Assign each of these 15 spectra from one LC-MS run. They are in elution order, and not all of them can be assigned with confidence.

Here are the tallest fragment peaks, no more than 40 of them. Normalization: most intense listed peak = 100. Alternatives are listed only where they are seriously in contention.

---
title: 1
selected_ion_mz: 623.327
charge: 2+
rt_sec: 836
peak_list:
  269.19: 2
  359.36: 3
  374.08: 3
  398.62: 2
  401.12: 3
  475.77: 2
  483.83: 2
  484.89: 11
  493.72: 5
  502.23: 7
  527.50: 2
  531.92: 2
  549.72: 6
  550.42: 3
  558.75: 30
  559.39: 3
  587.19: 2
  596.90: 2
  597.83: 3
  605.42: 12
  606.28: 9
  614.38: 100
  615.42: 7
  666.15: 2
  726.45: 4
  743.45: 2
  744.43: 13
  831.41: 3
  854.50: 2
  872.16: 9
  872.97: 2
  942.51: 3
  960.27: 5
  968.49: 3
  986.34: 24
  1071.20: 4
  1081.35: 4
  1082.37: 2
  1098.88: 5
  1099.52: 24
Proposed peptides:
* ERESIEQNIK [99%]
Explained peaks: 269.19 b2-NH3 | 374.08 y3 | 484.89 b8-H2O²⁺ or b4-NH3 | 558.75 y9²⁺ | 587.19 a5 | 614.38 parent-H2O²⁺ | 744.43 y6 | 831.41 y7 | 854.50 b7-H2O | 872.16 b7 | 872.97 b7 13C | 942.51 y8-H2O | 960.27 y8 | 968.49 b8-H2O | 986.34 b8 | 1081.35 b9-H2O | 1099.52 b9

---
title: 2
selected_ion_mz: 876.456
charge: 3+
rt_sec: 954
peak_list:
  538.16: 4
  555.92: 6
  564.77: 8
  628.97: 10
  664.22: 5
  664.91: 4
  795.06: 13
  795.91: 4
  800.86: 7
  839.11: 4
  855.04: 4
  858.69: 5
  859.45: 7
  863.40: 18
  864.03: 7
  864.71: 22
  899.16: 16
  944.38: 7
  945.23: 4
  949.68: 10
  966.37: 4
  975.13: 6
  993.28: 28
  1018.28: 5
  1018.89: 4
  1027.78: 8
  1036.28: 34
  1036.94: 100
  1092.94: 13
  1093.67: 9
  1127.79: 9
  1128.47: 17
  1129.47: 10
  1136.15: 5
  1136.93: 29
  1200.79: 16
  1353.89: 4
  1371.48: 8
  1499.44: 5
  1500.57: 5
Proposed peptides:
* LNQSISSTAGNQVAKPSAPQSNATQK [90%]
Explained peaks: 538.16 b5-H2O | 564.77 y11²⁺ | 628.97 y12²⁺ | 664.22 y13²⁺ | 800.86 y24³⁺ | 863.40 y17²⁺ | 899.16 y18²⁺ | 944.38 y9 | 945.23 y9 13C | 949.68 y19²⁺ | 993.28 y20²⁺ | 1036.94 y21²⁺ | 1092.94 y22²⁺ | 1127.79 y23-H2O²⁺ or y23-NH3²⁺ | 1128.47 y11 | 1129.47 y11 13C | 1136.93 y23²⁺ | 1200.79 y24²⁺ | 1371.48 b14

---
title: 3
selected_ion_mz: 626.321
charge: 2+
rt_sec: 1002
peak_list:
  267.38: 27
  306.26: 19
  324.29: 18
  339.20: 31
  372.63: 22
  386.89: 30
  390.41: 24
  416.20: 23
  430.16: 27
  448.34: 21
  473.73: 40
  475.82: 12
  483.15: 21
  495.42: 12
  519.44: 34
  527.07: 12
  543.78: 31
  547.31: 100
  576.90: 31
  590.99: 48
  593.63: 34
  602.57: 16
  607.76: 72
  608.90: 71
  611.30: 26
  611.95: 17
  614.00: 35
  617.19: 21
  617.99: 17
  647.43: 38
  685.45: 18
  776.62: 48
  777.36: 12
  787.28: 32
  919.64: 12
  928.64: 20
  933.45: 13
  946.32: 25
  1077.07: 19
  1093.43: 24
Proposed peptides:
* ASFGIEKESQR [99%]
Explained peaks: 306.26 b3 | 324.29 y5²⁺ | 390.41 y3 | 448.34 a5 | 473.73 y8²⁺ | 519.44 y4 | 547.31 y9²⁺ | 590.99 y10²⁺ | 647.43 y5 | 776.62 y6 | 928.64 y8-H2O

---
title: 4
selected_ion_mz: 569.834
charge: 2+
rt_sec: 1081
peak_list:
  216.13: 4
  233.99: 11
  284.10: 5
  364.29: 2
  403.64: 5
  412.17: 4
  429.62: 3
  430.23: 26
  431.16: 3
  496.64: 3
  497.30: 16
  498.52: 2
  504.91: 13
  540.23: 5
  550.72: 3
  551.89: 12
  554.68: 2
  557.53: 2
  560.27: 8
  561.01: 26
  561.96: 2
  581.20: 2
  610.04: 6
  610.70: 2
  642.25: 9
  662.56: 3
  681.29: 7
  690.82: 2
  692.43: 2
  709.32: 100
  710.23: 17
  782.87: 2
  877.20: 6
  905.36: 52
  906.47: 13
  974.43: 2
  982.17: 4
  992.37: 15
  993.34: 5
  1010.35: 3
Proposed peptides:
* RPQDLVPVSK [99%]
Explained peaks: 216.13 y2-H2O | 233.99 y2 | 412.17 y4-H2O | 430.23 y4 | 431.16 y4 13C | 497.30 b4 | 561.01 parent-H2O²⁺ | 610.04 b5 | 642.25 y6 | 681.29 a6 | 709.32 b6 | 710.23 b6 13C | 905.36 b8 | 906.47 b8 13C | 974.43 b9-H2O | 992.37 b9 | 993.34 b9 13C

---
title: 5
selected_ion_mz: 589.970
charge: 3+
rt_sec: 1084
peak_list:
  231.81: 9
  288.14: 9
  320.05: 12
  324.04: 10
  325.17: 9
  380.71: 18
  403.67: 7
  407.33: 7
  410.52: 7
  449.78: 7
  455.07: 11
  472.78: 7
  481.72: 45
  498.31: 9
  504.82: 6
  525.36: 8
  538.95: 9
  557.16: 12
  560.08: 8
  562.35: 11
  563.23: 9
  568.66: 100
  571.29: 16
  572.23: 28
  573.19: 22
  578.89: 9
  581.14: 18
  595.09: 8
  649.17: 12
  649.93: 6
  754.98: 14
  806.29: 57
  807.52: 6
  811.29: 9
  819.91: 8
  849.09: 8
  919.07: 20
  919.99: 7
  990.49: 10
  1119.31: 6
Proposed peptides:
* YIREEDLAEM(+15.99)KNIK [99%]
Explained peaks: 403.67 b6²⁺ | 472.78 y8-H2O²⁺ | 481.72 y8²⁺ | 560.08 b9²⁺ | 562.35 b4 | 649.17 y5 | 754.98 b12²⁺ | 806.29 b6 | 811.29 b13²⁺ | 990.49 b8 | 1119.31 b9

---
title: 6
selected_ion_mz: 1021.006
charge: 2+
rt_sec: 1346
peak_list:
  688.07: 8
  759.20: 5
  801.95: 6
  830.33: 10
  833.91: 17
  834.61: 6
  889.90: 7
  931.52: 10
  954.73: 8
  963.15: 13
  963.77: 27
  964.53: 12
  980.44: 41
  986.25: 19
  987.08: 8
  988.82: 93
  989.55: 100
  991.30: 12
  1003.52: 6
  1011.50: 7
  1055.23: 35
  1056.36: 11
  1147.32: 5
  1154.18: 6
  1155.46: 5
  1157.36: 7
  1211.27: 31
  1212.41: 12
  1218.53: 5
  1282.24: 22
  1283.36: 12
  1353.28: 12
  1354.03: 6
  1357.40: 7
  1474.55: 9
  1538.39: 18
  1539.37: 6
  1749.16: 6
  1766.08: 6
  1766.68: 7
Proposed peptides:
* DMQKGQAAGVGNSIM(+15.99)YVGAK [99%]
Explained peaks: 688.07 b6 | 759.20 b7 | 801.95 a8 | 830.33 b8 | 833.91 y17²⁺ | 963.77 y19²⁺ | 986.25 b10 | 987.08 b10 13C | 1055.23 y10 | 1056.36 y10 13C | 1154.18 y11 | 1157.36 b12 | 1211.27 y12 | 1212.41 y12 13C | 1282.24 y13 | 1283.36 y13 13C | 1353.28 y14 | 1357.40 b14 | 1538.39 y16 | 1539.37 y16 13C | 1766.68 b17

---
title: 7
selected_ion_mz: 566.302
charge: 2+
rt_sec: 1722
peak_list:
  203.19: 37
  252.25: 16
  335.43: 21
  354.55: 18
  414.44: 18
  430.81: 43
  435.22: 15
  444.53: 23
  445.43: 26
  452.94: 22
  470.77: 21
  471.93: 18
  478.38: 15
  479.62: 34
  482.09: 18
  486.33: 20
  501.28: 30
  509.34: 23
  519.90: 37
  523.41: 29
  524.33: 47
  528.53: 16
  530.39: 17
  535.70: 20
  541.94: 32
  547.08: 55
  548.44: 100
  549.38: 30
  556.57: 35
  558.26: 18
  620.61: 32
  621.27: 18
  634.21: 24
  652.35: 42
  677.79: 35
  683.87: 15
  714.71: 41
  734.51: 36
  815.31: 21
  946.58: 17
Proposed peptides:
* NAMNISGLGVR [90%]
Explained peaks: 501.28 y5 | 509.34 y10²⁺ | 815.31 y8 | 946.58 y9

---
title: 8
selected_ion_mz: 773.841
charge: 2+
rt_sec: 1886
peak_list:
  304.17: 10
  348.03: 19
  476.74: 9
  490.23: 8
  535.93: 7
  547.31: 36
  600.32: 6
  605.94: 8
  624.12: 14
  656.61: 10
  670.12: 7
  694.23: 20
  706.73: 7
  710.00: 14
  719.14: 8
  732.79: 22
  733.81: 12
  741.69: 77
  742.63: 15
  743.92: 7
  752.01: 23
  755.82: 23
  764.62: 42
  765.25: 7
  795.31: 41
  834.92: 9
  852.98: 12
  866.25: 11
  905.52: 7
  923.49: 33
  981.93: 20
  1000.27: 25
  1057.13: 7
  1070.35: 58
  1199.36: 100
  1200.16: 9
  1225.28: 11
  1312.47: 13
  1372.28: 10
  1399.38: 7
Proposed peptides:
* M(+15.99)SIEM(+15.99)GATFGWER [99%]
Explained peaks: 304.17 y2 | 348.03 b3 | 490.23 y3 | 535.93 y9²⁺ | 547.31 y4 | 600.32 y10²⁺ | 624.12 b5 | 656.61 y11²⁺ | 694.23 y5 | 764.62 parent-H2O²⁺ | 795.31 y6 | 866.25 y7 | 923.49 y8 | 1000.27 b9 | 1057.13 b10 | 1070.35 y9 | 1199.36 y10 | 1200.16 y10 13C | 1225.28 b11-H2O | 1312.47 y11 | 1399.38 y12

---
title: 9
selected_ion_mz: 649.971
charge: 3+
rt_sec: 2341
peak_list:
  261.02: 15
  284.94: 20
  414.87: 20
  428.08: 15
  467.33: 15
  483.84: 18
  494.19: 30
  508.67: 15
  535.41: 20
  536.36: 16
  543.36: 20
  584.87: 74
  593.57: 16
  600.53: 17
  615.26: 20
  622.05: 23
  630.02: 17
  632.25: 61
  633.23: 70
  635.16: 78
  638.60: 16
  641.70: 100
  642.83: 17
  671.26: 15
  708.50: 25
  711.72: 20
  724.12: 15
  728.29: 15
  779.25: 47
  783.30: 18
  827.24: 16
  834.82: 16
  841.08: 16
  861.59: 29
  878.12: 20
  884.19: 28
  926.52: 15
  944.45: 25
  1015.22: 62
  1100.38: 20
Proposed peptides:
* AGAPADC(+57.02)IQWVEGVSMEK [90%]
Explained peaks: 494.19 y4 | 584.87 b11²⁺ | 728.29 b14²⁺ or a8 | 779.25 y7 | 878.12 y8 | 884.19 b9

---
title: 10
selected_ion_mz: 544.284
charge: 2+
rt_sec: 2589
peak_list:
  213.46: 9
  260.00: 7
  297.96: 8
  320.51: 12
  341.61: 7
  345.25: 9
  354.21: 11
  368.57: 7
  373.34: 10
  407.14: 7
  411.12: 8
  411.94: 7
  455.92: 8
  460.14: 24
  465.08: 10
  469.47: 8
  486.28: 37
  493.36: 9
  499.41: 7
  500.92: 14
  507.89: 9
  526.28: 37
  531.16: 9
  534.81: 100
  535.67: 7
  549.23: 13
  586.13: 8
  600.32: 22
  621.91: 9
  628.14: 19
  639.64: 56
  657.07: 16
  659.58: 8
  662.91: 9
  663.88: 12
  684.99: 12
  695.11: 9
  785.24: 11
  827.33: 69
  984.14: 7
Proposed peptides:
* LFGYFGLDR [90%]
Explained peaks: 460.14 y4 | 534.81 parent-H2O²⁺ | 628.14 b5 | 684.99 b6 | 827.33 y7

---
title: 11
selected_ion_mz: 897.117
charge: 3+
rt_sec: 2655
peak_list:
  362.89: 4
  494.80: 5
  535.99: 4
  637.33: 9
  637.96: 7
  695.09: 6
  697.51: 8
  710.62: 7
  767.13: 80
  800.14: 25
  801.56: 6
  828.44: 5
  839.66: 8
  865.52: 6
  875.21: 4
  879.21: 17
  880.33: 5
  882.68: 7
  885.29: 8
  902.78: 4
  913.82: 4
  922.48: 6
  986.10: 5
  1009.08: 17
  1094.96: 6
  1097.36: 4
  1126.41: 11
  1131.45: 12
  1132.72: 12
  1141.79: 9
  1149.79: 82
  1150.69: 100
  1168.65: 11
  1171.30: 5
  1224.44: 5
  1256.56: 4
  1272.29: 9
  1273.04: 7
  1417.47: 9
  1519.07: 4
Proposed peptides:
* AGYVPGKDVVLAMDAASSEFYNKEK [90%]
Explained peaks: 637.33 y11²⁺ | 695.09 y12²⁺ | 767.13 y21³⁺ | 800.14 y22³⁺ | 828.44 y6 | 922.48 b19-H2O²⁺ | 1009.08 y18²⁺ | 1131.45 y9 | 1149.79 y21²⁺ | 1256.56 y11-NH3 | 1272.29 b24²⁺ or y23-H2O²⁺

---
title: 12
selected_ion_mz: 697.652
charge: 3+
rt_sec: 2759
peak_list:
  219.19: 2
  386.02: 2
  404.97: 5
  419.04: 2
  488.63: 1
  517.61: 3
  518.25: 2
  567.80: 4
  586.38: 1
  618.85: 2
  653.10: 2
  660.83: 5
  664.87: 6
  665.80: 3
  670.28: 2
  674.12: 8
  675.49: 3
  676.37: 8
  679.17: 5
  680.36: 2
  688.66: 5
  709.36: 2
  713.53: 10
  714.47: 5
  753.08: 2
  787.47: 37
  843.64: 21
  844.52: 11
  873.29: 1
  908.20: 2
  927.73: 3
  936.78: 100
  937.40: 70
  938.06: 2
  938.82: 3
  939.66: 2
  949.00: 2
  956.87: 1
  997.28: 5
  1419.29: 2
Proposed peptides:
* AM(+15.99)WLFYEHPESDFFGAK [99%]
Explained peaks: 404.97 b3 | 518.25 b4 | 567.80 y10²⁺ | 660.83 b10²⁺ | 674.12 y16³⁺ | 713.53 y12²⁺ | 787.47 y13²⁺ | 843.64 y14²⁺ | 927.73 y15-H2O²⁺ | 936.78 y15²⁺ | 937.40 b15²⁺ | 997.28 y9

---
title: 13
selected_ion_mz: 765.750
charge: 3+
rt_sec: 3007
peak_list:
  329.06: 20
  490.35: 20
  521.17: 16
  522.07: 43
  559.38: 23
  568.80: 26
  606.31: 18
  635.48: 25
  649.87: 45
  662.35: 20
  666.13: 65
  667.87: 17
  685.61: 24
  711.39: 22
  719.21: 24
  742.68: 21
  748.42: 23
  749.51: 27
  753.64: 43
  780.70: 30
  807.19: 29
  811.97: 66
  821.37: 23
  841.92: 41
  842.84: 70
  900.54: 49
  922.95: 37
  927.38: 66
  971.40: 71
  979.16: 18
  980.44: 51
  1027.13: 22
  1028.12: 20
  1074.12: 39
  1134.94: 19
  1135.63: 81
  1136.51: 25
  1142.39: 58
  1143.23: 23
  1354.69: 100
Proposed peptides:
* QILSGIAQWYPDPAYFIGKK [90%]
Explained peaks: 559.38 y10-H2O²⁺ | 568.80 y10²⁺ | 649.87 y11²⁺ | 685.61 y18³⁺ | 742.68 y12²⁺ | 807.19 y13²⁺ | 842.84 y14²⁺ | 927.38 y16²⁺ | 971.40 y17²⁺ | 1135.63 y10 | 1136.51 y10 13C

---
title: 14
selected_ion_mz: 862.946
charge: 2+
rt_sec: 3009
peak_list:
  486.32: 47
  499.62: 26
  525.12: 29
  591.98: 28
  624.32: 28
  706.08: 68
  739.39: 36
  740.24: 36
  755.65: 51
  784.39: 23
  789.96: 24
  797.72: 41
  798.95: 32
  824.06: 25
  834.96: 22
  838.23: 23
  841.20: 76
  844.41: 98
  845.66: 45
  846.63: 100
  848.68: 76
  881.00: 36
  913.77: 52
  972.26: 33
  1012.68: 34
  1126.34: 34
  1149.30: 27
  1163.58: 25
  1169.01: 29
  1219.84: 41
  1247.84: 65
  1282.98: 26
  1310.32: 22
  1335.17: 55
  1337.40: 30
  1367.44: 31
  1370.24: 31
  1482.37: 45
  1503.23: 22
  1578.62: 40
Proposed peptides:
* EILSLMDVYLADNTK [65%]
Explained peaks: 784.39 b7-H2O | 1578.62 b14

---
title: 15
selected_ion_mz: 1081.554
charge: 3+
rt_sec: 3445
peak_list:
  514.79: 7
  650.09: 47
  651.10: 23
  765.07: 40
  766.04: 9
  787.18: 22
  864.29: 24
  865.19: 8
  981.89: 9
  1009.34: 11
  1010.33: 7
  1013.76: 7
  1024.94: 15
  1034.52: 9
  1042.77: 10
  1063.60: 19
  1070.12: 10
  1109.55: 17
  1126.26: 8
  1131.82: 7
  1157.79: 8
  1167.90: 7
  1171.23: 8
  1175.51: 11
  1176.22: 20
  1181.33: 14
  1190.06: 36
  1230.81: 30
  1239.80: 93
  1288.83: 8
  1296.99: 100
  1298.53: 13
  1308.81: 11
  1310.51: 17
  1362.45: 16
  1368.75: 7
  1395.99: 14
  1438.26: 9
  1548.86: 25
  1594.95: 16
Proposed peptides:
* TDQVKPSGTGESPLAVIAEWVNVVDPTTGM(+15.99)K [60%]
Explained peaks: 650.09 y6 | 765.07 y7 | 766.04 y7 13C | 864.29 y8 | 865.19 y8 13C | 1009.34 y29³⁺ | 1024.94 b20-H2O²⁺ | 1034.52 b20²⁺ | 1176.22 y11 | 1181.33 b23-H2O²⁺ or b23-NH3²⁺ | 1190.06 b23²⁺ | 1230.81 b24-H2O²⁺ or b24-NH3²⁺ | 1239.80 b24²⁺ | 1296.99 b25²⁺ | 1362.45 y12 | 1395.99 b27²⁺ | 1548.86 b30²⁺

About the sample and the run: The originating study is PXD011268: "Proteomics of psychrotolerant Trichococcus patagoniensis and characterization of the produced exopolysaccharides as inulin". Source species: Trichococcus patagoniensis. Experimental condition: strain: DSM 18806T; material: cells; treatment: growth at 30 °C; extract: French press lysate, in-gel tryptic digest; fraction: gel slice a. The proteins had been digested by trypsin. Setup: LTQ Orbitrap, CID. Fragments were measured at unit resolution, so match them within 0.5 m/z.